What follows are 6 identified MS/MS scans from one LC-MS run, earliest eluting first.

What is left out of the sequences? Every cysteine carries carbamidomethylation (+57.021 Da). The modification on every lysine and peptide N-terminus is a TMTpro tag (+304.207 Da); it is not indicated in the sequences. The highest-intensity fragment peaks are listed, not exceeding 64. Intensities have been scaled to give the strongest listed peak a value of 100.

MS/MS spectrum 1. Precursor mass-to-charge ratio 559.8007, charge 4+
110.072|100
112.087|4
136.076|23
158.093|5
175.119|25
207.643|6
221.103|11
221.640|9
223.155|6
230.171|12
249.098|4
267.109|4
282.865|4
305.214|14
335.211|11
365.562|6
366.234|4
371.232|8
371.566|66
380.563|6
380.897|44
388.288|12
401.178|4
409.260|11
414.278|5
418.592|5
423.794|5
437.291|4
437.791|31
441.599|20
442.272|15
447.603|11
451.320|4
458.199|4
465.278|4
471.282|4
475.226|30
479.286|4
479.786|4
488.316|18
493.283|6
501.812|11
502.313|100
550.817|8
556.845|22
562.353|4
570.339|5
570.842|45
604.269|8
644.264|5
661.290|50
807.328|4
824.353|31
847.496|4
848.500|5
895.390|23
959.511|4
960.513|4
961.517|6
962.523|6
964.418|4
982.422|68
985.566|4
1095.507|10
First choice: HKEHISAYGEGNER with an M+1 precursor (very strong, 99%)
Calculated mass: 2234.1689 Da; Bond coverage: 11 of 13
Peak assignments:
- H immonium, 110.072
- R-NH3 immonium, 112.087
- Y immonium, 136.076
- y1-NH3, 158.093
- y1, 175.119
- b1++, 221.640
- EH-H2O internal, 249.098
- EH internal, 267.109
- whole tag, 305.214
- b3+++, 335.211
- b4+++, 380.897
- y3-NH3, 401.178
- a1, 414.278
- b5+++, 418.592
- b2++, 437.791
- b1, 442.272
- b6+++, 447.603
- y4-NH3, 458.199
- b7+++, 471.282
- y4, 475.226
- b3++, 502.313
- KE internal, 562.353
- b4++, 570.842
- y5, 604.269
- y6-NH3, 644.264
- y6, 661.290
- y7-NH3, 807.328
- y7, 824.353
- y8, 895.390
- y9-H2O, 964.418
- y9, 982.422
- y10, 1095.507

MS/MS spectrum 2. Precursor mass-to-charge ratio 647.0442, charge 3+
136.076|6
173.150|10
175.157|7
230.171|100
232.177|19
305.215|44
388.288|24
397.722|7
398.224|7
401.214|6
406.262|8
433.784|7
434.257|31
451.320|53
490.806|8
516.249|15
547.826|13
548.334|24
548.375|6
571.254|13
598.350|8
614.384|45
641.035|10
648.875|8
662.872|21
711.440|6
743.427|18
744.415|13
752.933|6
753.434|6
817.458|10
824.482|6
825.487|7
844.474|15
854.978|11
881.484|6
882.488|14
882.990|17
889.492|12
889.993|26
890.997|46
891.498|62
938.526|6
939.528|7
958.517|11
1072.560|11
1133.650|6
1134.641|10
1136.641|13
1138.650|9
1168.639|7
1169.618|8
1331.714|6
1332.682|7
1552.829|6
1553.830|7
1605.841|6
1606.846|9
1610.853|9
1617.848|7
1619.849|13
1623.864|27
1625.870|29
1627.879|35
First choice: EKNNTEYK with an M+1 precursor (very strong, 99%)
Calculated mass: 1937.1040 Da; Bond coverage: 7 of 7
Peak assignments:
- Y immonium, 136.076
- whole tag, 305.215
- a1, 406.262
- b2++, 433.784
- b1, 434.257
- y1, 451.320
- b3++, 490.806
- b4++, 547.826
- b5++, 598.350
- y2, 614.384
- precursor-NH3+++, 641.035
- b6++, 662.872
- y3, 743.427
- y7++, 752.933
- y7++ M+1, 753.434
- y4, 844.474
- y5, 958.517
- y6, 1072.560

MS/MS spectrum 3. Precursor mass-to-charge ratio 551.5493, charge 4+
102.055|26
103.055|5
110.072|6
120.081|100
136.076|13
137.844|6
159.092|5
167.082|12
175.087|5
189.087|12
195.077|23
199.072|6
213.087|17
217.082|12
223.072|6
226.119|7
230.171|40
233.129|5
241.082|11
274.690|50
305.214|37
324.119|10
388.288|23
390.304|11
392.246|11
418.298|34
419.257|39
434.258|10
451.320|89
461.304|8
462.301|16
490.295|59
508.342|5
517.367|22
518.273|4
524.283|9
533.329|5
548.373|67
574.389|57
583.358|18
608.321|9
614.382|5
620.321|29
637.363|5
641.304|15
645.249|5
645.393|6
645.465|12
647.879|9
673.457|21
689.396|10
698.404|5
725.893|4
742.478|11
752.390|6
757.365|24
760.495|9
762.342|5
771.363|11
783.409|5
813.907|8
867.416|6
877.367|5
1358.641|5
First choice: NAFDDEERPYLPK with an M+1 precursor (very strong, 99%)
Calculated mass: 2201.1614 Da; Bond coverage: 9 of 12
Peak assignments:
- E immonium, 102.055
- F immonium, 120.081
- Y immonium, 136.076
- y2++, 274.690
- whole tag, 305.214
- b1, 419.257
- y1, 451.320
- a2, 462.301
- b2, 490.295
- y2, 548.373
- b3, 637.363
- b8++, 641.304
- y9++, 725.893
- b4, 752.390
- b10++, 771.363
- y10++, 783.409
- b5, 867.416

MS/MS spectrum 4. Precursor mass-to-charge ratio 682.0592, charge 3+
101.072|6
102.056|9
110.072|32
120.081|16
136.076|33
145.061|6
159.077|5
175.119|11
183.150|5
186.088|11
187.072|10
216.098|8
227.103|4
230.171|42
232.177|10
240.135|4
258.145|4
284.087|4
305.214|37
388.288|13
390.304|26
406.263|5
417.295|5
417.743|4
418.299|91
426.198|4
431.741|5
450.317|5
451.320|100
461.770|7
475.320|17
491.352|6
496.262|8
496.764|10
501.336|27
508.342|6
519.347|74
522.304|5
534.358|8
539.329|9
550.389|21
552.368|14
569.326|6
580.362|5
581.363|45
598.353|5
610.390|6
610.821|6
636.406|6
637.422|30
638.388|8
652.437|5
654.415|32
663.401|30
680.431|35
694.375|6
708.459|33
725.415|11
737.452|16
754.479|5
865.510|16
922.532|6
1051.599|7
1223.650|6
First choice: IYVGQGEN[Deamidated]GIASVK (strong, 85%)
Calculated mass: 2043.1498 Da; Bond coverage: 10 of 13
Peak assignments:
- Q immonium, 101.072
- E immonium, 102.056
- Y immonium, 136.076
- AS internal, 159.077
- GQ internal, 186.088
- GE internal, 187.072
- ASV-H2O internal, 240.135
- ASV internal, 258.145
- whole tag, 305.214
- a1, 390.304
- b1, 418.299
- y1, 451.320
- y2, 550.389
- b2, 581.363
- y3, 637.422
- a3, 652.437
- b3, 680.431
- y4, 708.459
- b4, 737.452
- b5, 865.510
- b6, 922.532

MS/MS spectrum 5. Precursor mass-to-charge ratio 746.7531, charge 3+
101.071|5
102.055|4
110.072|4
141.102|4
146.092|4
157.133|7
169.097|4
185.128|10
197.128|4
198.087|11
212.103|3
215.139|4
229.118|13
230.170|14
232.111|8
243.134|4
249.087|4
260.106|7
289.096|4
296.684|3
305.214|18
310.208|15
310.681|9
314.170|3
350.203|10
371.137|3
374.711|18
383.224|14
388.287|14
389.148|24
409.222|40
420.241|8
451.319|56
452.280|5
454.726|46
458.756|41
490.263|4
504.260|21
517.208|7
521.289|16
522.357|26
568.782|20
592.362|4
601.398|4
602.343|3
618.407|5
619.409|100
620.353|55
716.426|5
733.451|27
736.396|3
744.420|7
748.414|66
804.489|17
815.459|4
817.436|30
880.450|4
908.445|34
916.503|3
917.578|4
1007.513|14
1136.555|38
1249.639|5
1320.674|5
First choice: DTVQCVEIAIANPAK with an M+1 precursor (very strong, 99%)
Calculated mass: 2236.2382 Da; Bond coverage: 14 of 14
Peak assignments:
- Q immonium, 101.071
- E immonium, 102.055
- PA-CO internal, 141.102
- IA-CO internal, 157.133
- PA internal, 169.097
- IA internal, 185.128
- NP internal, 212.103
- EI-CO internal, 215.139
- VE internal, 229.118
- CV-CO internal, 232.111
- EI internal, 243.134
- CV internal, 260.106
- QC internal, 289.096
- whole tag, 305.214
- y3++, 310.208
- EIA internal, 314.170
- CVE-H2O internal, 371.137
- CVE internal, 389.148
- b1, 420.241
- y1, 451.319
- QCVE internal, 517.208
- b2, 521.289
- y2, 522.357
- a3, 592.362
- y3-H2O, 601.398
- b3-H2O, 602.343
- y3, 619.409
- b3, 620.353
- y4-NH3, 716.426
- y4, 733.451
- b4, 748.414
- y5, 804.489
- a5, 880.450
- b5, 908.445
- y6, 917.578
- b6, 1007.513
- b7, 1136.555
- b8, 1249.639
- b9, 1320.674

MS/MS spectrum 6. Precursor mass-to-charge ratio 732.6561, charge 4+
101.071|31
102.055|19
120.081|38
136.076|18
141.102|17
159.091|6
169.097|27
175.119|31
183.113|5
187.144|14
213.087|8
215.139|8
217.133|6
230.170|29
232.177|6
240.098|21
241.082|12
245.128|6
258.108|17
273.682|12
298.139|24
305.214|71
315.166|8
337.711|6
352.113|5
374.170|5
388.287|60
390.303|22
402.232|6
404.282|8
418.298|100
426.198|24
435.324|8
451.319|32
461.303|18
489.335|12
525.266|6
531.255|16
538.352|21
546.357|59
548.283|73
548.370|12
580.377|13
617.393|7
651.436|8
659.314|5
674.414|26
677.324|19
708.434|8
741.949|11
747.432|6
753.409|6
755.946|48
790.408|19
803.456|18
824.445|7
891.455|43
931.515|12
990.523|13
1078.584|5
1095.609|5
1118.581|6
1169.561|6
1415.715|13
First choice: LQQEQFKPAEQVTLEPFER with an M+2 precursor (very strong, 99%)
Calculated mass: 2924.5893 Da; Bond coverage: 14 of 18
Peak assignments:
- Q immonium, 101.071
- E immonium, 102.055
- F immonium, 120.081
- PA-CO internal, 141.102
- PA internal, 169.097
- y1, 175.119
- TL-CO internal, 187.144
- TL internal, 215.139
- PF-CO internal, 217.133
- QE-H2O internal, 240.098
- PF internal, 245.128
- QE internal, 258.108
- PAE internal, 298.139
- whole tag, 305.214
- EPF internal, 374.170
- a1, 390.303
- b1, 418.298
- PAEQ internal, 426.198
- PAEQV internal, 525.266
- y4-NH3, 531.255
- b2, 546.357
- y4, 548.283
- FK internal, 580.377
- y5-H2O, 659.314
- b3, 674.414
- y5, 677.324
- QFK internal, 708.434
- b7-NH3++, 747.432
- b7++, 755.946
- y6, 790.408
- b4, 803.456
- y7, 891.455
- b5, 931.515
- y8, 990.523
- b6, 1078.584
- y9, 1118.581
- y12, 1415.715

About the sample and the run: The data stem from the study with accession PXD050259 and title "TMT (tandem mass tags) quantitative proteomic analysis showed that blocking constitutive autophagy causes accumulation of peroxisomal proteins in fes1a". Material from Arabidopsis thaliana was analysed. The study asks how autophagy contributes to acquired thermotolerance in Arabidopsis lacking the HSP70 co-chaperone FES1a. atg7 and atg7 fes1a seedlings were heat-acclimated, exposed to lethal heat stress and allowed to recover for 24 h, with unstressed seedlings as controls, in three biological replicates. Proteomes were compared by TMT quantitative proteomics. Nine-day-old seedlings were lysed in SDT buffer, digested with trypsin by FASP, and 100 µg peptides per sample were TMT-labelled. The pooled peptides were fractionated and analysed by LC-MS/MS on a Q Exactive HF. Sample conditions: material: seedlings; medium: MS solid medium. Cleaved with trypsin. Instrument = Q Exactive HF; fragmentation = HCD.